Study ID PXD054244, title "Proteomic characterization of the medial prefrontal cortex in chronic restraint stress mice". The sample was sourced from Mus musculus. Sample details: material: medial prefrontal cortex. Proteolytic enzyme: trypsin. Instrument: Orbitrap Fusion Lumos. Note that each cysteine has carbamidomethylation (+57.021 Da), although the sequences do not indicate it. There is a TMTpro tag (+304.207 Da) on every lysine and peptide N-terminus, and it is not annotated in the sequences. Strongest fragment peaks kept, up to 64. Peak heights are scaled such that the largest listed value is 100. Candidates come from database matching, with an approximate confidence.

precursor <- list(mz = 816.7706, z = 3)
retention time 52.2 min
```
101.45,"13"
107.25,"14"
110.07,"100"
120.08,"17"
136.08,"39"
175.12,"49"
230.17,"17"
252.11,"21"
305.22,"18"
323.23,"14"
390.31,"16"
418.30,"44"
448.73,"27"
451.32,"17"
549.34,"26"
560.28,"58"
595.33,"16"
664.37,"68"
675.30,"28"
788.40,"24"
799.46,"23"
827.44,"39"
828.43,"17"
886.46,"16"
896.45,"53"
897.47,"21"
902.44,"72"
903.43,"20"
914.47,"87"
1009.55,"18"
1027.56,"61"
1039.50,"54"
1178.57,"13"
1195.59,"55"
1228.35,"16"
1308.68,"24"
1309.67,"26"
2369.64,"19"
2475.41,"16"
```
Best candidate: IMDYSLLLGVHNIDQQER - 0.99
PTMs: only the fixed ones; Molecular formula: C101[13C]7H175N27[15N]2O33S; Explained intensity: 78%; Taxon: Mus musculus; Precursor neutral mass: 2447.290 Da; Order taken from the database: G9-V10, Q15-E17
Labelled peaks: imm H (110.07), imm Y (136.08), y1 (175.12), internal HN (252.11), intact tag (305.22), a1 (390.31), b1 (418.30), b2 (549.34), y4 (560.28), b3 (664.37), y5 (675.30), y6 (788.40), b4 (827.44), b5-H2O (896.45), y7 (902.44), b5 (914.47), b6-H2O (1009.55), b6 (1027.56), y8 (1039.50), y10-NH3 (1178.57), y10 (1195.59), y11 (1308.68), y11 isotope (1309.67)